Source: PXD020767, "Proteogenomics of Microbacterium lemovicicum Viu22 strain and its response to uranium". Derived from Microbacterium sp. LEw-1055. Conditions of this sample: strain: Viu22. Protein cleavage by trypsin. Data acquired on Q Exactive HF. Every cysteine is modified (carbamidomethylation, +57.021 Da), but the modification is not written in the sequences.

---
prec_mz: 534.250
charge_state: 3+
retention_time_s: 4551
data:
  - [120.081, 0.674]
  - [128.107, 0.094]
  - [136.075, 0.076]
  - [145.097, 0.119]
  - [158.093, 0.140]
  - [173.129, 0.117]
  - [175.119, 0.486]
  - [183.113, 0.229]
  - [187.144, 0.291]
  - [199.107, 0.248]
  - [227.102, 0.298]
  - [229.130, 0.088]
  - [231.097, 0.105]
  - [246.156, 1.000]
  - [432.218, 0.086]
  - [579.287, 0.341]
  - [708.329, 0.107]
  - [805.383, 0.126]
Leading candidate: VTEFMSTPEFADAR
ID confidence: fairly high
PTMs: none
Calculated monoisotopic mass: 1599.7239 Da
Share of listed intensity explained: 87%
Measured neutral mass: 1599.728 Da
Ion assignments: 175.119 y1 | 246.156 y2 | 432.218 y4 | 579.287 y5 | 708.329 y6 | 805.383 y7 | 158.093 y1-NH3 | 229.130 y2-NH3 | 183.113 b2-H2O | 173.129 a2 | 199.107 internal TP | 227.102 internal PE | 231.097 internal TE | 120.081 F immonium